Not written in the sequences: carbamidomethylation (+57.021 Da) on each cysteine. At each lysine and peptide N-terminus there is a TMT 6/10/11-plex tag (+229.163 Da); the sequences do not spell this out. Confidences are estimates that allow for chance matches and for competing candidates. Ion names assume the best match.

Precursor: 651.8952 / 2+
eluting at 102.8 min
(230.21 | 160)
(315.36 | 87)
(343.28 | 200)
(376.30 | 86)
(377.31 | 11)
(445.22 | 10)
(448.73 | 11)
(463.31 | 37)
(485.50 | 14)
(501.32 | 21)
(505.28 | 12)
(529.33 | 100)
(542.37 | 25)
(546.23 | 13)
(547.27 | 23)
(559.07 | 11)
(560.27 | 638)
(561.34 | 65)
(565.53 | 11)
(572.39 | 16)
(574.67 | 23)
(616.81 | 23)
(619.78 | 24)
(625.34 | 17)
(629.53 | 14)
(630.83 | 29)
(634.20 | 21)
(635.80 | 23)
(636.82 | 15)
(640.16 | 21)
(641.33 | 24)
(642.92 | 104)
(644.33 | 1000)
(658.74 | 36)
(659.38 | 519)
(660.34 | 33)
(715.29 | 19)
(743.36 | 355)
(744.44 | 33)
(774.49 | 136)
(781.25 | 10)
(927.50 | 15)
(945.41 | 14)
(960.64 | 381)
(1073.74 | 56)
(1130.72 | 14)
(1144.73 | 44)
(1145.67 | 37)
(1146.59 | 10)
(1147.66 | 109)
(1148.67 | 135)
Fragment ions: y1+ 376.30; y2+ 463.31; y3+ 560.27; y4+ 659.38; y5+ 774.49; y6+ 960.64; b1+ 343.28; b2+ 529.33; b3+ 644.33; b4+ 743.36; b6+ 927.50; y3-H2O+ 542.37; y4-H2O+ 641.33; a1+ 315.36; a2+ 501.32; precursor-H2O++ 642.92; y1+ M+1 377.31; y3+ M+1 561.34; y4+ M+1 660.34; b4+ M+1 744.44
Likeliest peptide: IWDVPSK
Assignment confidence: high
Modifications: only the fixed ones | Theoretical neutral mass: 1301.7749 Da | Precursor error: +0.7 ppm | Intensity explained: 80% | Backbone bonds with an ion: 6 of 6 | Stretches of unproven order: none

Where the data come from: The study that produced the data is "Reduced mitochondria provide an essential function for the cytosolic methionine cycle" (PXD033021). Sample from Paratrimastix pyriformis. Recorded for this sample: material: cells; tmt channels: differential centrifugation subcellular fractions (LOPIT). The digestion used trypsin. Instrument used: Orbitrap Fusion. Fragmentation used: CID. Fragment masses are of low resolution, good to about 0.5 m/z.